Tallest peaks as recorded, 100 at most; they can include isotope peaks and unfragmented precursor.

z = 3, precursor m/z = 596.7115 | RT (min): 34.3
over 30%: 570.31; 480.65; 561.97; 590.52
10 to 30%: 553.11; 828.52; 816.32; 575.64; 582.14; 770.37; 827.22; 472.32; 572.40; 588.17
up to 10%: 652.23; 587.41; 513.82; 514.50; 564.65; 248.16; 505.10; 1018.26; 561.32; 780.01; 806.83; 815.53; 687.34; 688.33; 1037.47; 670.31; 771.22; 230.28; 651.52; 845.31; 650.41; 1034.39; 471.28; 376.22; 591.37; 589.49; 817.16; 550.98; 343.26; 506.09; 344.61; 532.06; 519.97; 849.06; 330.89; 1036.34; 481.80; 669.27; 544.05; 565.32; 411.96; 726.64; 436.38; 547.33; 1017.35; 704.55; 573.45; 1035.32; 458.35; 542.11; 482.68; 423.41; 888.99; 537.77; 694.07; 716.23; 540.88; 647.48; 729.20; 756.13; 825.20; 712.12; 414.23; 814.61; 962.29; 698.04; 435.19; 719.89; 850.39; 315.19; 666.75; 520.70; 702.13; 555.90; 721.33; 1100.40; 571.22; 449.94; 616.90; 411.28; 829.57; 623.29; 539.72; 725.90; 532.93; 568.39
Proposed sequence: (tmt)-TK(tmt)PSAPTGTLK(tmt)
Match probability: 99%
Alternative assignments: -
Modifications: a TMT 6/10/11-plex tag on the N-terminus, a TMT 6/10/11-plex tag on K2 and a TMT 6/10/11-plex tag on K11 | Theoretical neutral mass: 1787.1125 Da | From protein: Neuron navigator 2 (Nav2, V9GXT3) | Residues: 996-1006 | Order not fixed by the main ion series: T1-T7, T9-L10
Peak annotations:
- 376.22: y1
- 590.52: y3
- 647.48: y4
- 572.40: y3-H2O
- 828.52: y6-NH3
- 472.32: b5 2+ or y2-NH3
- 591.37: y3 isotope
- 829.57: y6-NH3 isotope

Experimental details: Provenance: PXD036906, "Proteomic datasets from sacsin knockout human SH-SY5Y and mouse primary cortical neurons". Sample origin: Mus musculus. The protease used was trypsin. Fragmented using CID. Expect fragment mass errors of up to 0.5 m/z.